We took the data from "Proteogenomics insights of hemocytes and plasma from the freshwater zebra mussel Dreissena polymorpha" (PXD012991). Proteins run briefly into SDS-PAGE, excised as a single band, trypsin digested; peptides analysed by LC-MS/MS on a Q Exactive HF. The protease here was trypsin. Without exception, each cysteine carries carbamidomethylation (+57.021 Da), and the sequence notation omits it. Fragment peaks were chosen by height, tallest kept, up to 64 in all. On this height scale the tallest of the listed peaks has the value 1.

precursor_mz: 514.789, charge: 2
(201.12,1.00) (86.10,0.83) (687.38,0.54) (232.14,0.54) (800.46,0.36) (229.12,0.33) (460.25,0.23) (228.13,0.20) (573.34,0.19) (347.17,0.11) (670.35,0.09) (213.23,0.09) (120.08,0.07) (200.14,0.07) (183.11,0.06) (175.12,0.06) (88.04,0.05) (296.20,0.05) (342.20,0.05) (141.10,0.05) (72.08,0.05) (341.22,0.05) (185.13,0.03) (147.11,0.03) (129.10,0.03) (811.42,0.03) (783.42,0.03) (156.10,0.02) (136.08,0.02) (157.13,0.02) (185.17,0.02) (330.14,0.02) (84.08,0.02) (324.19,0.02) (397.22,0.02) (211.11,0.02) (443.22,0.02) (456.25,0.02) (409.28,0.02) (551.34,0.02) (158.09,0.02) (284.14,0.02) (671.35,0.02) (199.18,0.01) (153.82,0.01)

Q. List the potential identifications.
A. DIINILN[Deamidated]GR (prob. 0.99)

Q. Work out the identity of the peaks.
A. imm(L/I) = 86.10, a_1 = 88.04, y_1-NH3 = 158.09, y_1 = 175.12, internal-IN-CO = 200.14, a_2 = 201.12, b_2-H2O = 211.11, internal-IN = 228.13, b_2 = 229.12, y_2 = 232.14, b_3-H2O = 324.19, y_3-NH3 = 330.14, internal-IIN = 341.22, b_3 = 342.20, y_3 = 347.17, y_4-NH3 = 443.22, b_4 = 456.25, y_4 = 460.25, y_5 = 573.34, y_6-NH3 = 670.35, y_6 = 687.38, y_7 = 800.46

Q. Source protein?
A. Uncharacterized protein (DPMN_037781, A0A9D4ME16), residues 105 to 113.